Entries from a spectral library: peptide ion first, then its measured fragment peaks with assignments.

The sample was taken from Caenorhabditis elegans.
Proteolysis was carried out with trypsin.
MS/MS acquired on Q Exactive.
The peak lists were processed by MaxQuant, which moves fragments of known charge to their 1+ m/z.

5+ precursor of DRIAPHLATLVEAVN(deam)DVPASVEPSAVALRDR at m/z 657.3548
141.1025	27	int. AP-CO
169.0970	38	int. AP
175.1190	48	y1
231.0610	25	int. N(deam)D
256.1277	20	int. PAS
330.1298	32	int. VN(deam)D
345.6877	13	b6(2+)
483.9286	22	?
803.4476	24	b7
874.4885	44	b8
957.5258	85	b9-H2O
975.5369	97	b9
984.5562	83	y9
1060.6235	26	a10
1070.6115	101	b10-H2O
1088.6171	76	b10
1113.6002	31	y10
1187.6929	107	b11
1212.6677	37	y11
1299.7036	193	y12
1316.7303	330	b12
1370.7399	135	y13
1387.7664	298	b13
1449.7711	17	y28(2+)
1467.7900	999	y14
1486.8383	40	b14
1566.8549	62	y15
1716.8903	111	b16
1796.9126	146	y17
Match confidence: 95%

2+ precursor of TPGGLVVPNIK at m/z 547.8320
141.2253	26	?
147.1126	134	y1
155.0811	78	int. PG
171.1131	309	a2
175.1182	33	?
183.1113	27	?
185.1644	61	?
199.1071	150	b2
201.0327	47	?
201.1229	402	?
212.1022	348	int. PN
218.0593	126	?
228.1349	40	a3
229.1167	62	?
238.1185	44	b3-H2O
260.1959	37	y2
273.1198	44	?
297.1922	118	?
313.1500	55	b4
325.1882	261	int. PNI
327.2013	59	int. GGLV
374.2412	31	y3
398.2361	40	?
424.2536	101	int. VPNI
454.2659	50	y4-NH3
471.2908	999	y4
523.3199	72	int. PGGLVV
538.8245	31	precursor-H2O(2+)
539.3566	116	?
560.2779	103	?
570.3630	260	y5
624.3710	76	b7
637.7482	29	?
669.4247	247	y6
759.4366	120	?
763.4006	62	?
822.4050	72	?
839.5372	73	y8
896.5538	554	y9
993.6075	700	y10
Match confidence: 99%